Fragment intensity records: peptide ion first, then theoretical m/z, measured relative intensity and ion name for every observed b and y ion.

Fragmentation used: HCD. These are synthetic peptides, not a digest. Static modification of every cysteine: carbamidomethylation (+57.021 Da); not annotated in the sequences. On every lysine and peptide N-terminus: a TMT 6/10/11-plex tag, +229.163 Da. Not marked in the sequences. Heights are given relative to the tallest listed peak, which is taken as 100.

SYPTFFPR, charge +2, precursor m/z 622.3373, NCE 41
175.119 Th / 9 [y1]
272.172 Th / 13 [y2]
317.202 Th / 65 [b1]
419.240 Th / 27 [y3]
480.266 Th / 100 [b2]
566.309 Th / 9 [y4]
577.318 Th / 10 [b3]
667.356 Th / 7 [y5]
678.366 Th / 70 [b4]
764.409 Th / 39 [y6]
825.434 Th / 33 [b5]
927.472 Th / 17 [y7]

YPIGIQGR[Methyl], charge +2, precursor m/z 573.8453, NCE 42
189.135 Th / 45 [y1]
246.156 Th / 10 [y2]
374.215 Th / 9 [y3]
377.732 Th / 2 [y7 2+]
393.234 Th / 97 [b1]
487.299 Th / 4 [y4]
490.286 Th / 11 [b2]
544.320 Th / 26 [y5]
603.370 Th / 12 [b3]
657.404 Th / 12 [y6]
660.392 Th / 61 [b4]
754.457 Th / 100 [y7]
773.476 Th / 14 [b5]
901.534 Th / 5 [b6]
958.556 Th / 3 [b7]

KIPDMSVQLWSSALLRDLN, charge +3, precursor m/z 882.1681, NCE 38
133.061 Th / 7 [y1]
294.218 Th / 9 [b1 2+]
350.760 Th / 13 [b2 2+]
456.800 Th / 83 [b4 2+]
517.273 Th / 6 [y4]
522.320 Th / 20 [b5 2+]
565.836 Th / 73 [b6 2+]
587.428 Th / 19 [b1]
615.370 Th / 45 [b7 2+]
630.357 Th / 6 [y5]
679.399 Th / 100 [b8 2+]
700.512 Th / 16 [b2]
735.941 Th / 25 [b9 2+]
743.441 Th / 3 [y6]
814.478 Th / 9 [y7]
828.981 Th / 4 [b10 2+]
901.510 Th / 19 [y8]
988.542 Th / 36 [y9]
1130.664 Th / 12 [b6]
1174.621 Th / 33 [y10]
1229.733 Th / 8 [b7]
1287.706 Th / 14 [y11]
1415.764 Th / 6 [y12]

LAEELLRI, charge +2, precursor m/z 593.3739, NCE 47
132.102 Th / 3 [y1]
288.203 Th / 12 [y2]
343.254 Th / 27 [b1]
401.287 Th / 18 [y3]
414.291 Th / 21 [b2]
514.371 Th / 8 [y4]
543.334 Th / 46 [b3]
643.414 Th / 7 [y5]
672.377 Th / 100 [b4]
785.461 Th / 28 [b5]
843.493 Th / 14 [y7]

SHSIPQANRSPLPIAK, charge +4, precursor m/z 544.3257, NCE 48
227.634 Th / 39 [b2 2+]
271.150 Th / 26 [b3 2+]
317.202 Th / 46 [b1]
329.228 Th / 3 [y4 2+]
376.276 Th / 54 [y1]
447.313 Th / 100 [y2]
454.261 Th / 66 [b2]
541.293 Th / 87 [b3]
560.397 Th / 25 [y3]
610.839 Th / 6 [b9 2+]
648.404 Th / 6 [y10 2+]
654.377 Th / 22 [b4]
657.450 Th / 43 [y4]
712.433 Th / 4 [y11 2+]
759.423 Th / 3 [b12 2+]
760.959 Th / 11 [y12 2+]
864.491 Th / 8 [b14 2+]
867.586 Th / 3 [y6]